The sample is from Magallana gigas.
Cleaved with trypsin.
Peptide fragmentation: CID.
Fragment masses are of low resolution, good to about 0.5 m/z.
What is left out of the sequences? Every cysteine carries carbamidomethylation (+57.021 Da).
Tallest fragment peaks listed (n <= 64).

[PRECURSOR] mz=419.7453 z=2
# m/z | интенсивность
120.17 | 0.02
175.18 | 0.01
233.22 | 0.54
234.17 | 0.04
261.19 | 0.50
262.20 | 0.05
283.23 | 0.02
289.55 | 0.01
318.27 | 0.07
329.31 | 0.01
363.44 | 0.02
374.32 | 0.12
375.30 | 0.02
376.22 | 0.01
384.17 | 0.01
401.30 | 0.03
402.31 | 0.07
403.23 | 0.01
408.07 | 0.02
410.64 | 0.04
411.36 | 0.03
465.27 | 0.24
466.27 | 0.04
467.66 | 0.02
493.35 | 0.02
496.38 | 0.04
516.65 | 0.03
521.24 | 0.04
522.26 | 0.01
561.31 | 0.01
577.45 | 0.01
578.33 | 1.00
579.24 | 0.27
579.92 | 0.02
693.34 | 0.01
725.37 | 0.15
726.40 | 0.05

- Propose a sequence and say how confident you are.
  IFLFGNK
Estimated probability: 99%
Next best: -

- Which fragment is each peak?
  y5 (578.33), a2 (233.22), y2 or b2 (261.19), y5 iso1 (579.24), y4 (465.27), y6 (725.37), b3 (374.32), y3 (318.27), y6 iso1 (726.40), y4 iso1 (466.27), b4 (521.24), a4 (493.35), imm(F) (120.17), b3 iso1 (375.30), b4 iso1 (522.26)